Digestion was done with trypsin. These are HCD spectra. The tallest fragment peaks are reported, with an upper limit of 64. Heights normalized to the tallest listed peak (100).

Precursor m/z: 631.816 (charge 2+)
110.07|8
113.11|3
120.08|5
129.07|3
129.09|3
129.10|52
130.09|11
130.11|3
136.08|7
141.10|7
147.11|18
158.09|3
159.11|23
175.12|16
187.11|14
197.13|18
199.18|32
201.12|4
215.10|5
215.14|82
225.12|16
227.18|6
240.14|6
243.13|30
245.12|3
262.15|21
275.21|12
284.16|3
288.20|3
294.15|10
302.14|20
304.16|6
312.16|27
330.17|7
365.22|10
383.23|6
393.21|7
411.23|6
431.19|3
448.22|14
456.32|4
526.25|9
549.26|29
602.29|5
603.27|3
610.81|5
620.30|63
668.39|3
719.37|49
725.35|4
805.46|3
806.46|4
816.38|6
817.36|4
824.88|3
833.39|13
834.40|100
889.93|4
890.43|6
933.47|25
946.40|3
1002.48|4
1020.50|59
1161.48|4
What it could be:
* ELSVDVATGESR: near certain, 99%
PTMs: none; Molecular formula: C51H87N15O22; Matched intensity: 68%; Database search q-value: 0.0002; Observed mass: 1261.617 Da; Order taken from the database: E1-L2, G9-E10
Explained peaks: 158.09: y1-17, 159.11: internal SV-28, 175.12: y1, 187.11: internal SV, 201.12: internal LS, 215.10: internal VD, 215.14: a2, 225.12: b2-18, 243.13: b2, 245.12: y2-17, 262.15: y2, 302.14: internal SVD, 312.16: b3-18, 330.17: b3, 411.23: b4-18, 431.19: y4-17, 448.22: y4, 526.25: b5-18, 549.26: y5, 602.29: y6-18, 620.30: y6, 719.37: y7, 816.38: y8-18, 817.36: y8-17, 834.40: y8, 933.47: y9, 1002.48: y10-18, 1020.50: y10